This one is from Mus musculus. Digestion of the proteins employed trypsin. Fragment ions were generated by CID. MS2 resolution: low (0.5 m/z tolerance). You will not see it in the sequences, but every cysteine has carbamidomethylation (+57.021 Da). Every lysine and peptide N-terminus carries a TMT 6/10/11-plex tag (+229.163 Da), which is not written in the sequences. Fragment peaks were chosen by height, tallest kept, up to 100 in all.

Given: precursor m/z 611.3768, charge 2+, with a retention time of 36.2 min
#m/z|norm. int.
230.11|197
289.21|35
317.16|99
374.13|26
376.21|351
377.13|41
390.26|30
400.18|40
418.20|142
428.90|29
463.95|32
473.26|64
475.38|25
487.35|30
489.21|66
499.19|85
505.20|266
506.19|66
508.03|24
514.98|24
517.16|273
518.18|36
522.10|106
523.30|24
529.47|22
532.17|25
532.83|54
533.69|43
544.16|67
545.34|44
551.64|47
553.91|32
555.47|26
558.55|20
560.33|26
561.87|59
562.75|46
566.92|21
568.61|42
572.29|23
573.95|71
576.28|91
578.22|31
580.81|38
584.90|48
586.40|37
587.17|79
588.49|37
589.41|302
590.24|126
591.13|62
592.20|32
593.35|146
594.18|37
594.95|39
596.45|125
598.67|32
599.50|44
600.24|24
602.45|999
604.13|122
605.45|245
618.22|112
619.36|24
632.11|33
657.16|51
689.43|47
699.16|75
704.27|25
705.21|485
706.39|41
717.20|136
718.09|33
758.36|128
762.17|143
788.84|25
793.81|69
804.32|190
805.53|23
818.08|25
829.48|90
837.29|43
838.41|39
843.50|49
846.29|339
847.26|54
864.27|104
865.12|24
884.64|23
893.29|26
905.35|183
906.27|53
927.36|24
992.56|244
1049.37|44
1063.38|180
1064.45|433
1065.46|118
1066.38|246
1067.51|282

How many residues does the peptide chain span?
Residue count: 7.

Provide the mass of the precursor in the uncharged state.
1220.739 Da, calculated as (m/z − 1.00728) × 2.

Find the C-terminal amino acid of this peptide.
The residue is lysine (K).

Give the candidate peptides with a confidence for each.
STVSIEK [almost certain]

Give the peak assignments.
376.21 = y1; 505.20 = y2; 618.22 = y3; 705.21 = y4; 804.32 = y5; 905.35 = y6; 317.16 = b1; 418.20 = b2; 517.16 = b3; 604.13 = b4; 717.20 = b5; 846.29 = b6; 600.24 = y3-H2O; 400.18 = b2-H2O; 499.19 = b3-H2O; 699.16 = b5-H2O; 489.21 = a3; 602.45 = precursor-H2O++; 377.13 = y1 13C; 506.19 = y2 13C; 518.18 = b3 13C; 619.36 = y3 13C; 706.39 = y4 13C; 718.09 = b5 13C; 847.26 = b6 13C; 906.27 = y6 13C

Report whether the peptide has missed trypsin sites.
Missed cleavages: none.

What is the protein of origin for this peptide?
Protein FAM185A (Fam185a, Q7TPD2), residues 204 to 210.